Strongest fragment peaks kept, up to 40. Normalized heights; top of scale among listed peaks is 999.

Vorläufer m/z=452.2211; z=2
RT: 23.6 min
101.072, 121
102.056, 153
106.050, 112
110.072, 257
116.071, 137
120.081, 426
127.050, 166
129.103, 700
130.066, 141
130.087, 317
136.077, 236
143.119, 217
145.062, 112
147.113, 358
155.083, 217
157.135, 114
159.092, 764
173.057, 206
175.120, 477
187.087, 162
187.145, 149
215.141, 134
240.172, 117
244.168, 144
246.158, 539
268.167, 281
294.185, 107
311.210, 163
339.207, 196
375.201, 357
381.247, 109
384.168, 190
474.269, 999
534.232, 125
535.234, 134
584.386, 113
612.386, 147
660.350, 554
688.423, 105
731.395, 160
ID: GDAWVEAR - 0.99
Modifications: none | Calculated mass: 902.4246 Da | Intensity explained: 42% | Bonds covered: 6 of 7 | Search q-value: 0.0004 | Residues whose order the peaks leave open: G1-D2
Identified fragments:
101.072, 121 [none]
102.056, 153 [imm E]
106.050, 112 [none]
110.072, 257 [none]
116.071, 137 [none]
120.081, 426 [none]
127.050, 166 [none]
129.103, 700 [none]
130.066, 141 [none]
130.087, 317 [none]
136.077, 236 [none]
143.119, 217 [none]
145.062, 112 [a2]
147.113, 358 [none]
155.083, 217 [none]
157.135, 114 [none]
159.092, 764 [imm W]
173.057, 206 [b2]
175.120, 477 [y1]
187.087, 162 [none]
187.145, 149 [none]
215.141, 134 [none]
240.172, 117 [none]
244.168, 144 [none]
246.158, 539 [y2]
268.167, 281 [none]
294.185, 107 [none]
311.210, 163 [none]
339.207, 196 [none]
375.201, 357 [y3]
381.247, 109 [none]
384.168, 190 [none]
474.269, 999 [y4]
534.232, 125 [none]
535.234, 134 [none]
584.386, 113 [none]
612.386, 147 [none]
660.350, 554 [y5]
688.423, 105 [none]
731.395, 160 [y6]

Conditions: Taxon: Saccharomyces cerevisiae. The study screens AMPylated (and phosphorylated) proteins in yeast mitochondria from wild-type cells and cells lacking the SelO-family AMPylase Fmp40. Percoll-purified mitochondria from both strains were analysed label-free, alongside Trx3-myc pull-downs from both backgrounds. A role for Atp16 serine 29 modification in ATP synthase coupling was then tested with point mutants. The sample: material: mitochondria; genotype: fmp40 deletion; method: Orbitrap Exploris 480, DDA positive mode. Proteins were subjected to digestion with trypsin. The fragments were produced by HCD.